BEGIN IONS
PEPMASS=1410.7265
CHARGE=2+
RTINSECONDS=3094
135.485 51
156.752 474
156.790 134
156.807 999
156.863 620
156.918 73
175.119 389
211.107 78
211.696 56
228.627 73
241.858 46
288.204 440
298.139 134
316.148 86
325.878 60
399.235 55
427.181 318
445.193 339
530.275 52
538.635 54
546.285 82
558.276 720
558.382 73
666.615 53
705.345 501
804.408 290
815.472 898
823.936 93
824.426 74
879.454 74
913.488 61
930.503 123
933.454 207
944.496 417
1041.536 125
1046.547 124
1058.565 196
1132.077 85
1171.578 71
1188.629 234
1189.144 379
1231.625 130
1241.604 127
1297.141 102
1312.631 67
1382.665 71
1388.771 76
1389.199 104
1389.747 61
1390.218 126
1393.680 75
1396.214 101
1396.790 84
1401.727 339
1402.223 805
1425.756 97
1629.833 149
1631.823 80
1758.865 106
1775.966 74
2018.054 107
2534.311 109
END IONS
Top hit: [Acetyl]-SVSEIFVELQGFLAAEQDIREEIR (99%)
Mods: acetylation on the N-terminus | Chemical formula: C125H198N32O42 | Calculated mass: 2819.4341 Da | Precursor error: +1.5 ppm | Backbone bonds with an ion: 15 of 23 | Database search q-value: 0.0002 | Source protein: Translin (TSN, Q15631)
Peak identities: 175.119 -> y1+; 288.204 -> y2+; 546.285 -> y4+; 815.472 -> y6+; 930.503 -> y7+; 1058.565 -> y8+; 823.936 -> y14++; 944.496 -> y16++; 1132.077 -> y19++; 1188.629 -> y20++; 316.148 -> b3+; 445.193 -> b4+; 558.276 -> b5+; 705.345 -> b6+; 804.408 -> b7+; 933.454 -> b8+; 1046.547 -> b9+; 1231.625 -> b11+; 399.235 -> y3-H2O+; 913.488 -> y7-NH3+; 1041.536 -> y8-NH3+; 1241.604 -> y10-NH3+; 1312.631 -> y11-NH3+; 1425.756 -> y12-NH3+; 1629.833 -> y14-NH3+; 879.454 -> y15-NH3++; 211.107 -> b2-H2O+; 298.139 -> b3-H2O+; 427.181 -> b4-H2O+; 1401.727 -> parent-H2O++; 1402.223 -> parent-NH3++

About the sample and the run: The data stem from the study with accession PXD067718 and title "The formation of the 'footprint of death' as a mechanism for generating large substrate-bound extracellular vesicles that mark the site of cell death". Taxonomy: Homo sapiens. Recorded for this sample: strain: A431; treatment: BH3-mimetic cocktail (ABT-737 plus S63845); dose: 2.5 µM ABT-737, 0.5 µM S63845. Proteolytic enzyme: trypsin. Acquisition details: instrument Orbitrap Eclipse, fragmentation HCD.